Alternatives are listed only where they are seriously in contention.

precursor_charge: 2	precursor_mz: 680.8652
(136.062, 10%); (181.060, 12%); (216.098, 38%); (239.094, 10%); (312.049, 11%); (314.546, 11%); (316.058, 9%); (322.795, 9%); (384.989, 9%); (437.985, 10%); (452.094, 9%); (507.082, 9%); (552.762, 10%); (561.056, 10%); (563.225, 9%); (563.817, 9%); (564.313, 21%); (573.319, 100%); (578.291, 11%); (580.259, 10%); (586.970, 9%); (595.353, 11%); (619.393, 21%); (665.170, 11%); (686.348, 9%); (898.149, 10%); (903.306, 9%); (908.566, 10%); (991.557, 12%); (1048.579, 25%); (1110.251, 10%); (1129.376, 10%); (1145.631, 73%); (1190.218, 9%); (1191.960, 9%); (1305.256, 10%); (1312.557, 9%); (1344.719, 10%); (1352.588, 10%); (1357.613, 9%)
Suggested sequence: SQPGSGEVFLALR (90%)
Chemical formula: C60H97N17O19
Monoisotopic mass: 1359.7147 Da
Error: +0.9 ppm
Matched intensity: 47%
Cleavages seen: 4 of 12
Source protein: Uncharacterized protein (CHLRE_16g696000v5, A0A2K3CS95)
Position in protein: 1191-1203
Organism: Chlamydomonas reinhardtii
Labelled peaks: 619.393: y5 | 991.557: y9 | 1048.579: y10 | 1145.631: y11 | 573.319: y11²⁺ | 216.098: b2 | 564.313: y11-H2O²⁺

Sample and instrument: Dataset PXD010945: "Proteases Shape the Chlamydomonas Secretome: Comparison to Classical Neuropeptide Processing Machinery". The material is from Chlamydomonas reinhardtii. Sample conditions: material: soluble secretome of mating gametes; extract: SDS-PAGE gel slice, tryptic digest. Proteolysis: trypsin. The data come from Orbitrap Fusion.